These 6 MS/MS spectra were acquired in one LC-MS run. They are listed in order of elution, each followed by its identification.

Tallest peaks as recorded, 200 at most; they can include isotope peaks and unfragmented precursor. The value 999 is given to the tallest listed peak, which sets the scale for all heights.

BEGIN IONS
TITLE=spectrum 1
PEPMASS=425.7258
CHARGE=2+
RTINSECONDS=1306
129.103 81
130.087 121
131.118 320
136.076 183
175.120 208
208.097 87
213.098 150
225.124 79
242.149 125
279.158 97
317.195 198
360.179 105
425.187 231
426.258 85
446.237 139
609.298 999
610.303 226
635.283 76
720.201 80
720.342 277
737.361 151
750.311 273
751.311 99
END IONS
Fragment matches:
y1+: 175.120
y3+: 317.195
y4+: 446.237
y5+: 609.298
y6+: 737.361
b2+: 242.149
y6-NH3+: 720.342
y6-H2O++: 360.179
b2-NH3+: 225.124
imm(Y): 136.076
y5+ isotope: 610.303
ID: LQYEAAR (99%)
Mods: none | Molecular formula: C37H59N11O12 | Share of listed intensity explained: 61% | Order taken from the database: none

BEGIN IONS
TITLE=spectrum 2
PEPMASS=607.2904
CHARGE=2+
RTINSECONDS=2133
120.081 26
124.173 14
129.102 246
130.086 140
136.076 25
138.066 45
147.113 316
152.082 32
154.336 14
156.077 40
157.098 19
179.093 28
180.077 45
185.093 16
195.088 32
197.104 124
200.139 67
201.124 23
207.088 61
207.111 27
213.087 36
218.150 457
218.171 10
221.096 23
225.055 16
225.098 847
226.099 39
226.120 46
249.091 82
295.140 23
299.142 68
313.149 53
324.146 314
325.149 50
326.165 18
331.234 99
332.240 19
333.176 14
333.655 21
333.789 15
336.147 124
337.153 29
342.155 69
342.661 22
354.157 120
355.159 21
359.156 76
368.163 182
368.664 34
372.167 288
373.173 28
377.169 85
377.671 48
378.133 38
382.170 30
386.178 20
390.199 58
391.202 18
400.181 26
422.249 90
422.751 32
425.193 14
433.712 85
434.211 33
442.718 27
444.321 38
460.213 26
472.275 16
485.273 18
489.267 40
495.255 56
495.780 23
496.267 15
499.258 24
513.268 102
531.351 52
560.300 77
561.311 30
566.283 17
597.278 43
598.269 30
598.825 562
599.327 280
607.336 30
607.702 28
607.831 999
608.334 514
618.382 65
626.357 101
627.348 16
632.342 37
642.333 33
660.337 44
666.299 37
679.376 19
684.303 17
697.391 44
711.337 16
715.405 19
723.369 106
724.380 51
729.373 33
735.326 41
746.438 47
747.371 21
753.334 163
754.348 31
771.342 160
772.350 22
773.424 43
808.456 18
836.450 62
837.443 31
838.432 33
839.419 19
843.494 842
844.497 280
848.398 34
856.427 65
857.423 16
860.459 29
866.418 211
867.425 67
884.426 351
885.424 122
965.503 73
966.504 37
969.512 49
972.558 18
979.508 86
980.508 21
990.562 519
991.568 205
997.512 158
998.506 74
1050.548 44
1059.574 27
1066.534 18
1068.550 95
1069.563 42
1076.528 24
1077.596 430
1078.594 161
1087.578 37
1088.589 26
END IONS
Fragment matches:
y1+: 147.113
y3+: 333.176
y4+: 390.199
y5+: 489.267
y6+: 560.300
y7+: 723.369
y8+: 836.450
y9+: 965.503
y10+: 1066.534
b2+: 249.091
b3+: 378.133
y1-H2O+: 129.102
y1-NH3+: 130.086
b2-CH4SO+: 185.093
a2+: 221.096
imm(Y): 136.076
y4+ isotope: 391.202
y9+ isotope: 966.504
ID: M(+15.99)TELYAVGGEK (90%)
Mods: oxidation on M1 | Molecular formula: C52H84N12O19S | Share of listed intensity explained: 10% | Order taken from the database: G9-E10
Looks chimeric with: HSFPQSSLIAK, 2+, precursor 607.83. Ions: y2+ 218.150, b2+ 225.098, y3+ 331.234, b3+ 372.167, y4+ 444.321, y5+ 531.351, b5+ 597.278, y6+ 618.382, y7+ 746.438, b7+ 771.342, y8+ 843.494, b8+ 884.426, y9+ 990.562, b9+ 997.512, b10+ 1068.550, y10+ 1077.596

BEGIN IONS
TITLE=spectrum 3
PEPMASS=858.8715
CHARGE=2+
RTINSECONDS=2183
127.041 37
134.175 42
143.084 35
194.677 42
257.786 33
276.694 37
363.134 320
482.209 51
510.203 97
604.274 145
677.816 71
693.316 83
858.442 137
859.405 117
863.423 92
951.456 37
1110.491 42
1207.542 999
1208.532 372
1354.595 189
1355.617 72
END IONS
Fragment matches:
y6+: 693.316
y8+: 863.423
y10+: 1110.491
y11+: 1207.542
y11++: 604.274
y12+: 1354.595
y12++: 677.816
b3+: 363.134
b4+: 510.203
a4+: 482.209
ID: M(+15.99)SQFPC(+57.02)SGLSQSSER (90%)
Mods: oxidation on M1 and carbamidomethylation on C6 | Molecular formula: C68H109N21O27S2 | Share of listed intensity explained: 68% | Order taken from the database: M1-Q3, C6-S7, G8-L9, S10-R15

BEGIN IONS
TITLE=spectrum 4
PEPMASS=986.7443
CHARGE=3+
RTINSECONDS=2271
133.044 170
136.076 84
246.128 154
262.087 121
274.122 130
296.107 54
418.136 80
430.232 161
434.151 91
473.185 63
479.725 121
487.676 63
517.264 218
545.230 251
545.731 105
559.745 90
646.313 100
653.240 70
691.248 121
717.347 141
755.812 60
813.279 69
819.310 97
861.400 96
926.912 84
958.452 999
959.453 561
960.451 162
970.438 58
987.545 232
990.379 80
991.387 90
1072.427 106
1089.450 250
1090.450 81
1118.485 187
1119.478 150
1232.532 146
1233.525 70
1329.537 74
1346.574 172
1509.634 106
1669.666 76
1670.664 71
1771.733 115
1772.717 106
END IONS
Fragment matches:
y4+: 430.232
y5+: 517.264
y6+: 646.313
y7+: 717.347
y9+: 861.400
y10+: 958.452
y10++: 479.725
y11+: 1118.485
y11++: 559.745
y12+: 1232.532
y13+: 1346.574
y14+: 1509.634
y15+: 1669.666
b2+: 274.122
b3+: 434.151
b5+: 691.248
b6+: 819.310
b8+: 990.379
b9+: 1089.450
y13-NH3+: 1329.537
b9-NH3+: 1072.427
a1+: 133.044
a2+: 246.128
internal-TC(+57.02): 262.087
imm(Y): 136.076
y10+ isotope: 959.453
y10+ 2nd isotope: 960.451
b8+ isotope: 991.387
b9+ isotope: 1090.450
y12+ isotope: 1233.525
y15+ isotope: 1670.664
ID: C(+57.02)LC(+57.02)EQQGNVVTC(+57.02)YNNC(+57.02)PGSAESGPEK (99%)
Mods: carbamidomethylation on C1, carbamidomethylation on C3, carbamidomethylation on C12 and carbamidomethylation on C16 | Molecular formula: C117H184N36O46S4 | Share of listed intensity explained: 77% | Order taken from the database: C1-L2, E4-Q5, G7-N8, V10-T11, G18-S19, G23-K26

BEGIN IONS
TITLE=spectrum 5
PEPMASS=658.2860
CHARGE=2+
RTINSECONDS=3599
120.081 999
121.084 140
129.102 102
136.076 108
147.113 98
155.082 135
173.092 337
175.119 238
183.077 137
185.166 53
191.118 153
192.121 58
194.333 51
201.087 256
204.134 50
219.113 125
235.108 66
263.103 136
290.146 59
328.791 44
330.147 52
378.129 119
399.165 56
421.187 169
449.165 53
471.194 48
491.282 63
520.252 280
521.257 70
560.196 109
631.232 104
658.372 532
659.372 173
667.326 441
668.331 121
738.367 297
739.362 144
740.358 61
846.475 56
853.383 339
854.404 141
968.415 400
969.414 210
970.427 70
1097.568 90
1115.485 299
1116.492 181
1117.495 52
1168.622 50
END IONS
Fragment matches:
y1+: 175.119
y2+: 290.146
y3+: 421.187
y4+: 520.252
y5+: 667.326
y6+: 738.367
y7+: 853.383
y8+: 968.415
y9+: 1115.485
b2+: 201.087
b2-H2O+: 183.077
b3-H2O+: 330.147
b5-H2O+: 560.196
b6-H2O+: 631.232
a2+: 173.092
internal-AF-CO: 191.118
internal-AF: 219.113
internal-FD-CO: 235.108
internal-FD: 263.103
internal-FDD: 378.129
internal-AFDD: 449.165
imm(F): 120.081
imm(F) isotope: 121.084
y4+ isotope: 521.257
y5+ isotope: 668.331
y8+ isotope: 969.414
y9+ isotope: 1116.492
y9+ 2nd isotope: 1117.495
ID: EAFDDAFVMDR (99%)
Mods: none | Molecular formula: C57H82N14O20S | Share of listed intensity explained: 73% | Order taken from the database: E1-A2

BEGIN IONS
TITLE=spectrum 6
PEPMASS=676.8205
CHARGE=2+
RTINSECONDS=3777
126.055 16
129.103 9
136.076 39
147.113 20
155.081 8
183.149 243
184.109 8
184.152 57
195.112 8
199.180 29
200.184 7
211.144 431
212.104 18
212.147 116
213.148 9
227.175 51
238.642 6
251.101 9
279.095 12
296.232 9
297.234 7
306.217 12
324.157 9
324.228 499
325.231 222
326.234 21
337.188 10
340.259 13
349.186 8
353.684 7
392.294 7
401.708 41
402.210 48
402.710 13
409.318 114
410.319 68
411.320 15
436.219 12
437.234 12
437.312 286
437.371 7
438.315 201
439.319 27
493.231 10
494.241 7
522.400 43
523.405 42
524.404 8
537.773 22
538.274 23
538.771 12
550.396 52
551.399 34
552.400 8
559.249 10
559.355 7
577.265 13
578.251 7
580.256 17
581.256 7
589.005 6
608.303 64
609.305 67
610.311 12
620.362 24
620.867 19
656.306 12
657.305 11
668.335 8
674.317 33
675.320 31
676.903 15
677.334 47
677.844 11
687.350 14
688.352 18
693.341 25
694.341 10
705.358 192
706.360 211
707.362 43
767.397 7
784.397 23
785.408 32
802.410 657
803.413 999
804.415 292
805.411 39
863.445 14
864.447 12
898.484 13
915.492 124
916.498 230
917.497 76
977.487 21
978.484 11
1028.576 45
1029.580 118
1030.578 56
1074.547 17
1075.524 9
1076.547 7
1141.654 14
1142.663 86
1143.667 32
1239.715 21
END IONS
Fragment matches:
y1+: 147.113
y4+: 580.256
y5+: 693.341
y7+: 863.445
y8+: 977.487
y9+: 1074.547
y9++: 537.773
b2+: 279.095
y1-H2O+: 129.103
a2+: 251.101
imm(Y): 136.076
y9++ isotope: 538.274
y9++ 2nd isotope: 538.771
y4+ isotope: 581.256
y5+ isotope: 694.341
y7+ isotope: 864.447
y8+ isotope: 978.484
ID: YDPNGLLSC(+57.02)WK (90%)
Mods: carbamidomethylation on C9 | Molecular formula: C61H89N15O18S | Share of listed intensity explained: 4% | Order taken from the database: Y1-D2, G5-L6, S8-W10

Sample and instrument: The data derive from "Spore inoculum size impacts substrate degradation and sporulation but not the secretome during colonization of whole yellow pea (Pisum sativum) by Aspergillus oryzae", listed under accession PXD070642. Organisms in this study: Lathyrus oleraceus and Aspergillus oryzae RIB40. Sample conditions: material: aqueous extract of colonized pea; time: 7 days; medium: whole yellow pea (solid-state fermentation). Digestion: trypsin. Measurements were performed with Orbitrap Exploris 480 as the instrument.